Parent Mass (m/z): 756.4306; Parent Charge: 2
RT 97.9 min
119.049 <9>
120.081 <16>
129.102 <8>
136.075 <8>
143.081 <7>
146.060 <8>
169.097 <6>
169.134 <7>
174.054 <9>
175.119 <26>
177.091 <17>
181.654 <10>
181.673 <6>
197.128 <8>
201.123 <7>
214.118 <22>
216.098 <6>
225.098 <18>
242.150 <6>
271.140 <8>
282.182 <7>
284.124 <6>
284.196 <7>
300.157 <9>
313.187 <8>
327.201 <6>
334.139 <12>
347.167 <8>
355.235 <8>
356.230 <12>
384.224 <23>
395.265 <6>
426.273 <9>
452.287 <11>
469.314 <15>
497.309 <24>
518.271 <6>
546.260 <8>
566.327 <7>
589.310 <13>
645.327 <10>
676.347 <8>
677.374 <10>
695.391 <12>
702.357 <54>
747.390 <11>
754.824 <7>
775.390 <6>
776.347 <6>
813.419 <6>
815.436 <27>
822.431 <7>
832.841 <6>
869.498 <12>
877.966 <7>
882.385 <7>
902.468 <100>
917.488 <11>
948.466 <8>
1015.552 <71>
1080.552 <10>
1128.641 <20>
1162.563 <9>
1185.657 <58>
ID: AAALGLISLGVQAGDR - 99%
Modifications: none | Calculated mass: 1510.8467 Da | Precursor error: -0.1 ppm | Share of listed intensity explained: 58% | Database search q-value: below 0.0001 | Species: Mycobacterium tuberculosis | Measured neutral mass: 1510.847 Da | Order taken from the database: Q12-A13, G14-D15
Assignments: 143.081: b2, 175.119: y1, 201.123: internal IS, 214.118: b3, 242.150: internal ALG, 284.196: internal LGL, 313.187: internal AALG, 327.201: b4, 347.167: y3, 355.235: internal ALGL, 356.230: a5, 384.224: b5, 469.314: a6, 497.309: b6, 546.260: y5, 645.327: y6, 702.357: y7, 815.436: y8, 902.468: y9, 1015.552: y10, 1128.641: y11, 1185.657: y12

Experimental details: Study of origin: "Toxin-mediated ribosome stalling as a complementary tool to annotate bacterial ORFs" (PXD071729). This one is from Mycobacterium tuberculosis H37Rv. Proteins were digested with trypsin. Instrument of acquisition: Orbitrap Eclipse.